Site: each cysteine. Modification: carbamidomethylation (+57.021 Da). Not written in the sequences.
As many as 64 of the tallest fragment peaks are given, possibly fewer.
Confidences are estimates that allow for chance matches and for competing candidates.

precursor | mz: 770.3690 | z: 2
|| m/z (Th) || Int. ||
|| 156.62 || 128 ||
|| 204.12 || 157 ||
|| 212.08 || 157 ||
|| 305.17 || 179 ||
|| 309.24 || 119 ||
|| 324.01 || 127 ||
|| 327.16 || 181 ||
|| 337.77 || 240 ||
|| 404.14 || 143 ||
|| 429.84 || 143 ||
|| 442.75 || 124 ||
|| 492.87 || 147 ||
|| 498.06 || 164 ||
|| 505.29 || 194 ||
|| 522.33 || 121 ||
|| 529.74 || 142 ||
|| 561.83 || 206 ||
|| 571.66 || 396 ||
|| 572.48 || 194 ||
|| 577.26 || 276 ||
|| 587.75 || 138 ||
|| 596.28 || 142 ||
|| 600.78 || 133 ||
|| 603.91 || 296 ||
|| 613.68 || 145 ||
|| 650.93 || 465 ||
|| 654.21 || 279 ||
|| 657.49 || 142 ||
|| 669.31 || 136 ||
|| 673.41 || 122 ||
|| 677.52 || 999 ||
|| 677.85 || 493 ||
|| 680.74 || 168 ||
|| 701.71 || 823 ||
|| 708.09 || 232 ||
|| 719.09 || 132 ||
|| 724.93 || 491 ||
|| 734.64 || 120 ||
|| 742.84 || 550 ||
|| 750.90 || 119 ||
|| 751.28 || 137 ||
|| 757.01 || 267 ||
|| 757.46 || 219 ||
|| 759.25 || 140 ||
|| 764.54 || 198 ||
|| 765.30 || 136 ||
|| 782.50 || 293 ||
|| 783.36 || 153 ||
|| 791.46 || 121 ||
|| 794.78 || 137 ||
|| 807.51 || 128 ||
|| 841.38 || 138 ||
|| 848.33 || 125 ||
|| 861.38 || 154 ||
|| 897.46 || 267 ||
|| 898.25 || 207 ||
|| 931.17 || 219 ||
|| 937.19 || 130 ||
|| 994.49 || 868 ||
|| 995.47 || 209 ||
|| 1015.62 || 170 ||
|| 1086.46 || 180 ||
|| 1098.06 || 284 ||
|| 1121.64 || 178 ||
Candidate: GSINSSPN[Deamidated]NYSITGK - unlikely or GSINSSPNN[Deamidated]YSITGK - unlikely
Same sequence; the site is what is uncertain.
Neutral mass: 1538.723 Da
Peak assignments, assuming the first: {"204.12": "y2", "305.17": "y3", "505.29": "y5", "782.50": "y7", "897.46": "y8", "994.49": "y9", "783.36": "y7 13C", "995.47": "y9 13C"}

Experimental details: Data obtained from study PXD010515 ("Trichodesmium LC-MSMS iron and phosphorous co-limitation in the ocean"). Material from Trichodesmium erythraeum IMS101 was analysed. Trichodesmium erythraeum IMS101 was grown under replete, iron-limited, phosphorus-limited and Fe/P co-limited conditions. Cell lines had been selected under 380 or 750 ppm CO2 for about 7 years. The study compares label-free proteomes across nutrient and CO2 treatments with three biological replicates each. Digestion: trypsin. The instrument in this experiment was Orbitrap Fusion. Expect fragment mass errors of up to 0.5 m/z.